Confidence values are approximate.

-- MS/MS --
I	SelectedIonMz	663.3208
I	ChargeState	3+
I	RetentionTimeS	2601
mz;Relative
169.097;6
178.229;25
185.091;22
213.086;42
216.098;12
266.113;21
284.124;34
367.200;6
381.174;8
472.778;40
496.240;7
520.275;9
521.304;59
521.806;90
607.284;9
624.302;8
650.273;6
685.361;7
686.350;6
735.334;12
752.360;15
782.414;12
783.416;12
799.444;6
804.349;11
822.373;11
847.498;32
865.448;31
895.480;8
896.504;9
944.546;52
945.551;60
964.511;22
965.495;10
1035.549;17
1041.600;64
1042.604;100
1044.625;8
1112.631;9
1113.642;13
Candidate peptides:
* SQAEYAATMAVLQQEGYK [firm]
Mods: none | Elemental formula: C86H134N22O30S | Mass error: +2.5 ppm | Share of listed intensity explained: 18% | Bonds covered: 10 of 17 | Measured neutral mass: 1986.941 Da
Peak assignments:
y7 865.448
y8 964.511
y9 1035.549
y6 752.360
b2 216.098
y6-17 735.334
b8-18 804.349
b8 822.373
y5-17 607.284
y5 624.302
y4 496.240
y3 367.200
b6 650.273
Apparently also in the isolation window: DPAPPPVEYVLK, 2+, precursor 662.86. Ions: b2 213.086, b3 284.124, y7 847.498, y8 944.546, y9 1041.600, y10 1112.631

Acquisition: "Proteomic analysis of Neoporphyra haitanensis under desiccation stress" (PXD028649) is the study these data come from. Source organism: Pyropia haitanensis. Conditions of this sample: material: thalli; treatment: hydrated (control). Proteolysis was carried out with trypsin. Instrument: Orbitrap Fusion Lumos (fragmentation by HCD).